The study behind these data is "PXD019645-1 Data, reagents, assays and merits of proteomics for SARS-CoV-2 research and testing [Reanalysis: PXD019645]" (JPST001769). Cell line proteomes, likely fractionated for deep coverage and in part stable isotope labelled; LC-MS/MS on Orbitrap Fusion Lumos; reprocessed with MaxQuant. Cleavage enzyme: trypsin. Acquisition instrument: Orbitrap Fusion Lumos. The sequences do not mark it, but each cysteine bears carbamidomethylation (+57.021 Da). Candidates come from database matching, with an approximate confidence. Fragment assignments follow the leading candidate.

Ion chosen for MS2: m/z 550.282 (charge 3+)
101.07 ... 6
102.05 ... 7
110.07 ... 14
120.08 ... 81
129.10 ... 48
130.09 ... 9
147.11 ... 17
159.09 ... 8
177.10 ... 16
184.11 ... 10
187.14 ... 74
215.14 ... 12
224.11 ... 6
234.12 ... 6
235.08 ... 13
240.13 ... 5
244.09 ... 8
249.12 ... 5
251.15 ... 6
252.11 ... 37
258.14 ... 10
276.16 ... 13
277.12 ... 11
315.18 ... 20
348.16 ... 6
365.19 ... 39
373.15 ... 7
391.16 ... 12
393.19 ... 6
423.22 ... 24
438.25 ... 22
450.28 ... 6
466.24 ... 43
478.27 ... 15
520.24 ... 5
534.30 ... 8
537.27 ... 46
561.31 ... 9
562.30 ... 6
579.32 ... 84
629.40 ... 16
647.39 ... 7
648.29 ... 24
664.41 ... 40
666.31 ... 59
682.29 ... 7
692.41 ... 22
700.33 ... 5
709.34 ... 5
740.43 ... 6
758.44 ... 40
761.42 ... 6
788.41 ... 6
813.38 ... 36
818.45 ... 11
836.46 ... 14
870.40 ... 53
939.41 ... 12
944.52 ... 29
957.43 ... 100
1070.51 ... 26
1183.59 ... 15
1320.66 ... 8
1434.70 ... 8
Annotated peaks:
m/z 147.11: y1 +K
m/z 276.16: y2 +E
m/z 423.22: y3 +F
m/z 537.27: y4 +N
m/z 666.31: y5 +E
m/z 813.38: y6 +F
m/z 870.40: y7 +G
m/z 957.43: y8 +S
m/z 1070.51: y9 +I
m/z 1183.59: y10 +L
m/z 1320.66: y11 +H
m/z 1434.70: y12 +N
m/z 215.14: b2 +TL
m/z 466.24: b4 +NH
m/z 579.32: b5 +L
m/z 692.41: b6 +I
m/z 836.46: b8 +SG
m/z 129.10: y1-H2O
m/z 130.09: y1-NH3
m/z 258.14: y2-H2O
m/z 520.24: y4-NH3
m/z 648.29: y5-H2O
m/z 709.34: y12-NH3^2
m/z 561.31: b5-H2O
m/z 562.30: b5-NH3
m/z 761.42: b7-H2O
m/z 818.45: b8-H2O
m/z 187.14: a2
m/z 438.25: a4
m/z 664.41: a6
m/z 224.11: int(NH-CO)
m/z 244.09: int(EN)
m/z 249.12: int(FE-CO)
m/z 251.15: int(HL)
m/z 252.11: int(NH)
m/z 277.12: int(FE)
m/z 365.19: int(LNH)
m/z 373.15: int(FEN-H2O)
m/z 391.16: int(FEN)
m/z 478.27: int(LNHL)
m/z 102.05: imm E
m/z 110.07: imm H
m/z 120.08: imm F
Matches:
1. TLNHLISGFENFEK 0.99
Mods: none
Molecular formula: C75H113N19O23
Theoretical neutral mass: 1647.8257 Da
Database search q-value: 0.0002
Observed mass: 1647.824 Da
Residues the ladder does not order: T1-L2